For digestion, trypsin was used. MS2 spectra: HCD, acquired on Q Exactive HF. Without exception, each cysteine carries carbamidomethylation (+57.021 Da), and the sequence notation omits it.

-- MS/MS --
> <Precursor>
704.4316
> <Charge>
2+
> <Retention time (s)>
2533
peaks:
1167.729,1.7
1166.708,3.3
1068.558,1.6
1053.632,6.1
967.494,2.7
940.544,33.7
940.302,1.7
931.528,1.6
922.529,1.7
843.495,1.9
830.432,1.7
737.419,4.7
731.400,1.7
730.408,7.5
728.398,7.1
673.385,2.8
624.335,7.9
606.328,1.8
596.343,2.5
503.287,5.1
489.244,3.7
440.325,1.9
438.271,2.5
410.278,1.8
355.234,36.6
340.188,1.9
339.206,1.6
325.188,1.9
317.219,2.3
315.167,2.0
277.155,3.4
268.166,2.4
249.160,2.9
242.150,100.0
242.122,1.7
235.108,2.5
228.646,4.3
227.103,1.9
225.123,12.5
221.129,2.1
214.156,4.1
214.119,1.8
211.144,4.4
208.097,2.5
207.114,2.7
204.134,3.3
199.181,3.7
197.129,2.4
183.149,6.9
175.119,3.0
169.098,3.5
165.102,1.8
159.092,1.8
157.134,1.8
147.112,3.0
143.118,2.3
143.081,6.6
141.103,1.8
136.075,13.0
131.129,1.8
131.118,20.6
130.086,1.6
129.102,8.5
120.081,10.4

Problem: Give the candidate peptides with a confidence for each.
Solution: LQIIPLGGLGEIGK (confidence 99%)

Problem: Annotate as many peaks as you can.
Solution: 242.150 is b2, 355.234 is b3, 940.544 is y10, 225.123 is b2-NH3, 129.102 is y1-H2O, 730.408 is y8, 183.149 is int. IP-CO, 1053.632 is y11, 503.287 is y5, 211.144 is int. IP, 214.156 is a2, 1166.708 is y12, 204.134 is y2, 147.112 is y1, 673.385 is y7, 438.271 is int. PLGGL, 268.166 is int. PLG, 317.219 is y3, 843.495 is y9, 325.188 is int. PLGG, 922.529 is y10-H2O, 130.086 is y1-NH3
Another precursor seems to contribute: AAATFQPELLTHILDGGAER (3+, m/z 704.03): 143.081 is b2, 175.119 is y1, 214.119 is b3, 315.167 is b4, 489.244 is y5, 830.432 is y8, 967.494 is y9